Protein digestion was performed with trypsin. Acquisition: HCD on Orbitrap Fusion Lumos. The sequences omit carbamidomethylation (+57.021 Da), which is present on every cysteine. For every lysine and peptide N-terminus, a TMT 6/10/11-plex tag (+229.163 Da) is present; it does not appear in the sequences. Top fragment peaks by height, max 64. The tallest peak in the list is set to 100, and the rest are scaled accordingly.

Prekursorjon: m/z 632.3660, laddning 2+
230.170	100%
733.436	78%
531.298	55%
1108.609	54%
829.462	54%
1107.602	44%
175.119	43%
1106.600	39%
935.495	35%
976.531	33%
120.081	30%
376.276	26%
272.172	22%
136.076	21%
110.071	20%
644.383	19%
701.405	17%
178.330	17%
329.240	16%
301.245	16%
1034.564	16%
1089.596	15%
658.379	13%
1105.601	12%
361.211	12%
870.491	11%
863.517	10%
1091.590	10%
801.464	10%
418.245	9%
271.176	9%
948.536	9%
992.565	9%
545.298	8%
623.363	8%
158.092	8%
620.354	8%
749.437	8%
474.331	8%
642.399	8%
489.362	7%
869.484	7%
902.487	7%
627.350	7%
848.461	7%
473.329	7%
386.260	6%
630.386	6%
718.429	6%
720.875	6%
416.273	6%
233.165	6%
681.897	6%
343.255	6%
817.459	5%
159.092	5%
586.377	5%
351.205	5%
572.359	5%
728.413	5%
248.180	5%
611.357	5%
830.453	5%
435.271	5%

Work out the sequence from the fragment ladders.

The precursor, m/z 632.3660 with charge state 2+, has neutral mass 1262.717 Da.

The y series goes from the C-terminus, and its starting value is water plus a proton (19.018):
y1 175.119: +156.101 = R
y3 435.271: +260.152 = perhaps F + L/I (order unknown)
y5 620.354: +185.083 = perhaps A + N, or G + Q (order unknown)
y6 733.436: +113.082 = L/I
y7 848.461: +115.025 = D
y8 935.495: +87.034 = S
MH+ minus the last y ion: 328.23 = V with the terminal +229.16

b series, N-terminal residue first, counted from a proton (1.007):
b1 329.240: +328.233 = V with the terminal +229.16
b2 416.273: +87.033 = S
b3 531.298: +115.025 = D
b4 644.383: +113.085 = L/I
b5 701.405: +57.022 = G
b6 829.462: +128.057 = Q
b7 976.531: +147.069 = F
How far from the last b ion to MH+ minus water? 269.18 = perhaps L/I + R (order unknown)

The complement of y 175.119 lies 113.08 from b 976.531: L/I

Match = VSDLGQFIR, mass (calc.) = 1262.719 Da. The steps do not tell L from I, so the letters chosen there are not shown by the ladders.

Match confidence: 99%
Interpreted peaks: 175.119 [y1], 435.271 [y3], 620.354 [y5], 733.436 [y6], 848.461 [y7], 935.495 [y8], 329.240 [b1], 416.273 [b2], 531.298 [b3], 644.383 [b4], 701.405 [b5], 829.462 [b6], 976.531 [b7], 158.092 [y1-NH3], 271.176 [y2-NH3], 418.245 [y3-NH3], 830.453 [y7-H2O], 301.245 [a1], 801.464 [a6], 948.536 [a7], 623.363 [p-H2O^2], 120.081 [imm. F], 230.170 [whole tag]